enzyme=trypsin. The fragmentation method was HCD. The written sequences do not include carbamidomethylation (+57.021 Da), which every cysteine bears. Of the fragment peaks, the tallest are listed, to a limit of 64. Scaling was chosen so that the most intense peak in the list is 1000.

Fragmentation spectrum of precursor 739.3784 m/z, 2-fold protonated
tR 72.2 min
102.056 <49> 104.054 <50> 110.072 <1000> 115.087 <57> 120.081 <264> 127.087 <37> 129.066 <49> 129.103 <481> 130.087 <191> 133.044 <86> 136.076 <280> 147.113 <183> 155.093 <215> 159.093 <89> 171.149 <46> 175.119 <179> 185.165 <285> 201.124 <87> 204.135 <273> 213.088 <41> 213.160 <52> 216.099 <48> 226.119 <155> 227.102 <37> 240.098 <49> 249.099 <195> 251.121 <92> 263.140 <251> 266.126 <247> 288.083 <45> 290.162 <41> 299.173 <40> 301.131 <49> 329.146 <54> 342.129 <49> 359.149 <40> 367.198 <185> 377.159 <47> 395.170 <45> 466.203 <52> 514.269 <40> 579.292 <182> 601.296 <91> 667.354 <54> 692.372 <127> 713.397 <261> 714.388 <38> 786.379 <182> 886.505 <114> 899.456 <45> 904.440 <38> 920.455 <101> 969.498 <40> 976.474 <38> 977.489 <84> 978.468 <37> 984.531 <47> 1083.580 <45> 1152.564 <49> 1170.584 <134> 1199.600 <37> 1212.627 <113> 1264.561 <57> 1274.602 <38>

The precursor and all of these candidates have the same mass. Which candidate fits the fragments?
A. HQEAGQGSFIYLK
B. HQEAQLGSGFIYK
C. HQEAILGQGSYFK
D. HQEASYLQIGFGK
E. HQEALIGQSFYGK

Final answer: E, HQEALIGQSFYGK.

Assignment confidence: 99%
Peak assignments:
* 147.113 = y1
* 204.135 = y2
* 367.198 = y3
* 514.269 = y4
* 601.296 = y5
* 786.379 = y7
* 899.456 = y8
* 1083.580 = y10
* 1212.627 = y11
* 266.126 = b2
* 395.170 = b3
* 466.203 = b4
* 579.292 = b5
* 692.372 = b6
* 1274.602 = b11
* 129.103 = y1-18
* 130.087 = y1-17
* 249.099 = b2-17
* 377.159 = b3-18
* 216.099 = internal-QS
* 299.173 = internal-IGQ
* 329.146 = internal-QEA
* 102.056 = immonium E
* 110.072 = immonium H
* 120.081 = immonium F
* 136.076 = immonium Y